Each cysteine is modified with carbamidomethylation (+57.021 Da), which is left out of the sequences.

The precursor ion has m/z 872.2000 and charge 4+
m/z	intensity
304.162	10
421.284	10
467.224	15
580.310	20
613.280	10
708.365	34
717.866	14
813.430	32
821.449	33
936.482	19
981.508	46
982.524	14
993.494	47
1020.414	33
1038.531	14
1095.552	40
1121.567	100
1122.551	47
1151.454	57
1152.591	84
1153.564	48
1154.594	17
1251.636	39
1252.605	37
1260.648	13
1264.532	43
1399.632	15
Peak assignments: 304.162 y2 | 467.224 y3 | 580.310 y4 | 708.365 y5 | 821.449 y6 | 936.482 y7 | 993.494 y8 | 1121.567 y10 | 1252.605 y11
Candidate sequences:
1. VITVDNVSPLLDHHNAVYVFMGAGDIQLYER (prob. 0.90)
Modifications: none | Formula: C157H241N41O47S | Explained intensity: 35% | Cleavages seen: 9 of 30 | Protein: UDP-N-acetylmuramate--L-alanine ligase (murC, Q8DSP4) | Position in protein: 408-438 | Taxon: Streptococcus mutans | Precursor neutral mass: 3484.771 Da | Residues the ladder does not order: V1-F20, G22-A23, E30-R31
Further peaks fit a co-eluting peptide: TPLADDEYDMIVVGGGPAGYYAAIR [z=3] - 613.280 b6 | 813.430 y7 | 1020.414 b9 | 1038.531 y10 | 1151.454 b10

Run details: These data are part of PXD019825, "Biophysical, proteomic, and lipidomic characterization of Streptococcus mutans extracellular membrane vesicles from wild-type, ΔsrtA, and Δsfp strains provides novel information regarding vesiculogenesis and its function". The biological material was derived from Streptococcus mutans serotype C. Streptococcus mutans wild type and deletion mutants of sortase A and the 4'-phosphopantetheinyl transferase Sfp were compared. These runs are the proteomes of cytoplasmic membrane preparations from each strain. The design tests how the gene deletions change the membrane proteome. Sample details: material: cytoplasmic membrane; medium: Terleckyj defined medium; genotype: sfp deletion. The proteins had been digested by trypsin. Analysis was carried out on Q Exactive HF.